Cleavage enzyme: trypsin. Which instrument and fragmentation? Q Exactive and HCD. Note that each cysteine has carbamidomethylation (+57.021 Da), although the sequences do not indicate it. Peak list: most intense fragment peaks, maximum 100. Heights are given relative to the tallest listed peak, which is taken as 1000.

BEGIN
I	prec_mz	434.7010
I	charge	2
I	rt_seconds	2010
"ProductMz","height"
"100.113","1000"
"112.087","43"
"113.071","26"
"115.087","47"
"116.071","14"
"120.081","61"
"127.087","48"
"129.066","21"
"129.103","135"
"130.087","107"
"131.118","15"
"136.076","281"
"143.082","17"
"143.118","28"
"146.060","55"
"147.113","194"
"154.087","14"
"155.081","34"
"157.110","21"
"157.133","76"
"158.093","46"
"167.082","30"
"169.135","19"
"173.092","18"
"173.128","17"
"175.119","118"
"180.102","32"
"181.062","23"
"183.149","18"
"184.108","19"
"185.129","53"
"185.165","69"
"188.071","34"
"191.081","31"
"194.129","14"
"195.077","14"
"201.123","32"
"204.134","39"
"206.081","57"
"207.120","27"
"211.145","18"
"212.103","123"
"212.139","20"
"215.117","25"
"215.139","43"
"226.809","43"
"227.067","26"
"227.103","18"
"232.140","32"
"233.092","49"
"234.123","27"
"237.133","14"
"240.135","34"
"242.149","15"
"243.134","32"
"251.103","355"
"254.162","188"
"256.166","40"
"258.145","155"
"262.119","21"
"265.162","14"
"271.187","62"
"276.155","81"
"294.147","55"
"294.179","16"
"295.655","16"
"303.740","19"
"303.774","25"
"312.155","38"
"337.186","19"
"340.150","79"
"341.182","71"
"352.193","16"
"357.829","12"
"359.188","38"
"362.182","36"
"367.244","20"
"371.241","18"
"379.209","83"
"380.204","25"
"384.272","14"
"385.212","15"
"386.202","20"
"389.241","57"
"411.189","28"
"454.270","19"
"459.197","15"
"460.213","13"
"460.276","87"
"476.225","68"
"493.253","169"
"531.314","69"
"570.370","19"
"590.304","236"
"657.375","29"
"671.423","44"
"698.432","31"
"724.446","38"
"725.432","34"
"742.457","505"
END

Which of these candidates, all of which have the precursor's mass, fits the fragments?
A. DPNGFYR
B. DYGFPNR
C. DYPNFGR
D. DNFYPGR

Option C: DYPNFGR. Ion matches (b and y): 1 for A, 3 for B, 6 for C and 2 for D.

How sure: good
Identified fragments:
175.119 y1+
232.140 y2+
379.209 y3+
493.253 y4+
590.304 y5+
295.655 y5++
157.110 y1-H2O+
158.093 y1-NH3+
215.117 y2-NH3+
362.182 y3-NH3+
476.225 y4-NH3+
251.103 a2+
112.087 Imm-R-NH3
120.081 Imm-F
136.076 Imm-Y